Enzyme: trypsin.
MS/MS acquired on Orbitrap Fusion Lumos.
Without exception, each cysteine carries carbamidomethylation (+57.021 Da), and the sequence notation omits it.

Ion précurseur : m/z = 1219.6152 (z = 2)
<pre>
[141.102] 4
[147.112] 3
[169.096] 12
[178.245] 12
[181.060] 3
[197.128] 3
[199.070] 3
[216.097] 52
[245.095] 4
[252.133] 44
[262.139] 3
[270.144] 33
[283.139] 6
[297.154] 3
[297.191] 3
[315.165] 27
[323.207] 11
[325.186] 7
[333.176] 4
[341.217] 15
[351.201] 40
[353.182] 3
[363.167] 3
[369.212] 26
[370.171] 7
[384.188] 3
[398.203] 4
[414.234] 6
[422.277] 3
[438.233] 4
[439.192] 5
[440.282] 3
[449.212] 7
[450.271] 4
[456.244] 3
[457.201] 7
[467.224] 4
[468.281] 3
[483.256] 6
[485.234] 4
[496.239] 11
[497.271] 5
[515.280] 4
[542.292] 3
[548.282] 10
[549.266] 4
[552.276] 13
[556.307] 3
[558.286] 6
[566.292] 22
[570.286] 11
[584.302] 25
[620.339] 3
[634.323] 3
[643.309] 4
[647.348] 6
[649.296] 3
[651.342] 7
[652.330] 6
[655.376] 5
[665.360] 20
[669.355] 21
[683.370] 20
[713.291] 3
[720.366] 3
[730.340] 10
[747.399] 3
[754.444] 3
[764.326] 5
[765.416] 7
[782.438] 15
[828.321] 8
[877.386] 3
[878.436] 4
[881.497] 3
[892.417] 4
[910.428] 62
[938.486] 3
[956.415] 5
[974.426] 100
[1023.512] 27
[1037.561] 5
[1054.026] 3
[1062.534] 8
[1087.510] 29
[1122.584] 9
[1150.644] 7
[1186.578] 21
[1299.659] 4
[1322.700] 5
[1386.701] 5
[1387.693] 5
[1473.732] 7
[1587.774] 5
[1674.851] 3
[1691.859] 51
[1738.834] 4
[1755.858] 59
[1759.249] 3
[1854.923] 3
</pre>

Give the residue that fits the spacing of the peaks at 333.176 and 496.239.
The gap equals 163.063 and corresponds to tyrosine (Y), which has a residue mass of 163.063.

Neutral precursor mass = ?
(m/z − 1.00728) × 2 = 2437.216 Da.

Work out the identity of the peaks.
internal-PA-CO (141.102); y1 (147.112); internal-PA (169.096); internal-VP (197.128); b2-NH3 (199.070); b2 (216.097); internal-PM(+15.99) (245.095); internal-PAT-H2O (252.133); y2 (262.139); internal-PAT (270.144); internal-PAN (283.139); b3-H2O (297.154); b3 (315.165); internal-QVP (325.186); y3 (333.176); internal-VPAT (369.212); internal-PANS (370.171); internal-PANSS (457.201); b5 (483.256); y4 (496.239); a6 (556.307); b6-H2O (566.292); internal-PANSSI (570.286); b6 (584.302); y5 (643.309); a7 (655.376); b7-H2O (665.360); b7 (683.370); internal-PM(+15.99)SFYA (713.291); y6 (730.340); y16++ (878.436); y8-CH4SO (910.428); y8-H2O (956.415); y8 (974.426); y9-CH4SO (1023.512); y20-NH3++ (1054.026); y20++ (1062.534); y9 (1087.510); y10-CH4SO (1122.584); y10 (1186.578); y11 (1299.659); y12-CH4SO (1322.700); y12 (1386.701); y12 M+1 (1387.693); y13 (1473.732); y14 (1587.774); b17-NH3 (1691.859); y16-NH3 (1738.834); y16 (1755.858); y17 (1854.923)

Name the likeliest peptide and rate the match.
SQVPATVPANSSIVLPM(+15.99)SFYADK (98%)

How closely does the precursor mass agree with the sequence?
The expected m/z is 1219.6172, making the error -1.7 ppm.

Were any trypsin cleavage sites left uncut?
None.

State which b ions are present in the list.
b2, b3, b5, b6 and b7.

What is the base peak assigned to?
mz=974.426; ion=y8; description=the last 8 residues (PMSFYADK), charge 1+